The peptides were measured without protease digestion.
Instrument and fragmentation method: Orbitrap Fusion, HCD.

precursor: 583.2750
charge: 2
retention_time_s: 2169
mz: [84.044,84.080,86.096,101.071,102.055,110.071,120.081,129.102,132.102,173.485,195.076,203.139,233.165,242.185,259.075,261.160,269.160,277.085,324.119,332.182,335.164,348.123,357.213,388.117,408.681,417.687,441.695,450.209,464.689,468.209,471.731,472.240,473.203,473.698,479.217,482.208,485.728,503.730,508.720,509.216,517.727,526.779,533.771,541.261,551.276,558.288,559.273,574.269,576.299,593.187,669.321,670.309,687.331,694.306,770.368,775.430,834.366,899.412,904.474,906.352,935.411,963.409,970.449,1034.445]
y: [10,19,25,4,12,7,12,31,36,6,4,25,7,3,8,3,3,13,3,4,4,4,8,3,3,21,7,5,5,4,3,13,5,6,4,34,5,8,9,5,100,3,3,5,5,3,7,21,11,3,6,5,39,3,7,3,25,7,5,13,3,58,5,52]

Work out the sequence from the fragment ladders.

The precursor is at m/z 583.2750, its charge is 2+, and its neutral mass is 1164.535 Da.

y ions read from the C-terminal end; the starting point is water plus a proton (19.018):
y1 132.102: +113.084 = L/I
y2 203.139: +71.037 = A
y3 332.182: +129.043 = E
y4 479.217: +147.035 = M(+15.99)
y6 694.306: +215.089 = tentatively N + T, or Q + S, order unknown
Gap from the last y ion to MH+: 471.24 = residues left unassigned

We read the b series from the N-terminus, starting from a proton (1.007):
b2 242.185: +241.178 = tentatively K + L/I, order unknown
b3 357.213: +115.028 = D
b4 472.240: +115.027 = D
b5 559.273: +87.033 = S
b6 687.331: +128.058 = Q
b7 834.366: +147.035 = M(+15.99)
b8 963.409: +129.043 = E
b9 1034.445: +71.036 = A
Beyond the last b ion, up to the whole peptide (MH+, less water): 113.09 = L/I

These steps get as far as <gap 241.178>DDSQM(+15.99)EAL, leaving the gaps open. Mass does not tell L from I, so L stands for either.

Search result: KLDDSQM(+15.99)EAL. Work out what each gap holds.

KL weighs 241.179, for the gap of 241.178.
The peptide's calculated mass is 1164.533 Da.

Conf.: 0.99
Identified fragments:
ion	m/z
imm(E-18)	84.044
imm(K-17)	84.080
imm(L/I)	86.096
imm(Q)	101.071
imm(E)	102.055
y(1)	132.102
y(2)	203.139
b(2)	242.185
int M(+15.99)E-18	259.075
int M(+15.99)E	277.085
y(3)	332.182
b(6)-18(2+)	335.164
int M(+15.99)EA	348.123
b(3)	357.213
b(7)-18(2+)	408.681
b(7)(2+)	417.687
b(4)	472.240
b(8)-18(2+)	473.203
b(8)-17(2+)	473.698
y(4)	479.217
b(8)(2+)	482.208
b(9)-18(2+)	508.720
b(9)-17(2+)	509.216
b(9)(2+)	517.727
b(5)-18	541.261
precursor-64(2+)	551.276
b(5)	559.273
precursor-18(2+)	574.269
b(6)-18	669.321
b(6)-17	670.309
b(6)	687.331
y(6)	694.306
b(7)-64	770.368
b(7)	834.366
b(8)-64	899.412
y(8)-18	906.352
a(8)	935.411
b(8)	963.409
b(9)-64	970.449
b(9)	1034.445